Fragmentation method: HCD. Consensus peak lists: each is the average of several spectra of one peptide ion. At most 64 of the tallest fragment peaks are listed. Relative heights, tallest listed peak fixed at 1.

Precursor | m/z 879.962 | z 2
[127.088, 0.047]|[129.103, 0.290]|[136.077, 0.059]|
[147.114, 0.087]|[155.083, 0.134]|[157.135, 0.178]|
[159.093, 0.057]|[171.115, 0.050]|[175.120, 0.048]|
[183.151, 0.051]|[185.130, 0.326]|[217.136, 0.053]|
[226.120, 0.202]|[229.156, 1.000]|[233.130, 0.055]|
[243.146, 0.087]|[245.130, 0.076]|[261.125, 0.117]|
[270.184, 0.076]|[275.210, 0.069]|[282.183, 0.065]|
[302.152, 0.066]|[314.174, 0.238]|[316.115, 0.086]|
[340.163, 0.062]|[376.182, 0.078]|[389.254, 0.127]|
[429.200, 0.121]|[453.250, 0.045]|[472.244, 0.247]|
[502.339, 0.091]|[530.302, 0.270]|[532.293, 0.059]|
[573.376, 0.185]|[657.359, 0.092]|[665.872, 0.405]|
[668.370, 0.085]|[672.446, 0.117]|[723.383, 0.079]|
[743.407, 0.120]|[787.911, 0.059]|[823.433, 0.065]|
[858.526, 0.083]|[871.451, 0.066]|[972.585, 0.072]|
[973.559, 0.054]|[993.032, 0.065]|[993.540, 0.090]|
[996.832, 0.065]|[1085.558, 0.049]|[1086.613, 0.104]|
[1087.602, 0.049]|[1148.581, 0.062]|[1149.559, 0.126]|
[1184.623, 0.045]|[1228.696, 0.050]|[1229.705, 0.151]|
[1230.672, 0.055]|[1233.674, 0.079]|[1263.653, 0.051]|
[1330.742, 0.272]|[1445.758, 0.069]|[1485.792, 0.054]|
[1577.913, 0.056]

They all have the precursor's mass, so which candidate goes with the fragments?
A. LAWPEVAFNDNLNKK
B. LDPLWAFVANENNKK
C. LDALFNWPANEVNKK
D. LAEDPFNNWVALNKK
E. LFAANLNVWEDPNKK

D = LAEDPFNNWVALNKK. b and y ions with a match: 8 for A, 5 for B, 5 for C, 18 for D and 4 for E.

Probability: 0.99
Peaks accounted for:
y1-H2O 129.103
y1 147.114
a2 157.135
imm. W 159.093
VA internal 171.115
b2 185.130
PF-CO internal 217.136
NK internal 243.146
PF internal 245.130
y2 275.210
b3 314.174
AED internal 316.115
y3 389.254
b4 429.200
y4 502.339
y5 573.376
y11-NH3^2+ 657.359
y11^2+ 665.872
y6 672.446
y12^2+ 723.383
y13^2+ 787.911
y14^2+ 823.433
y7 858.526
p-NH3^2+ 871.451
y9 1086.613
y9 M+1 1087.602
y10 1233.674
y11 1330.742
y12 1445.758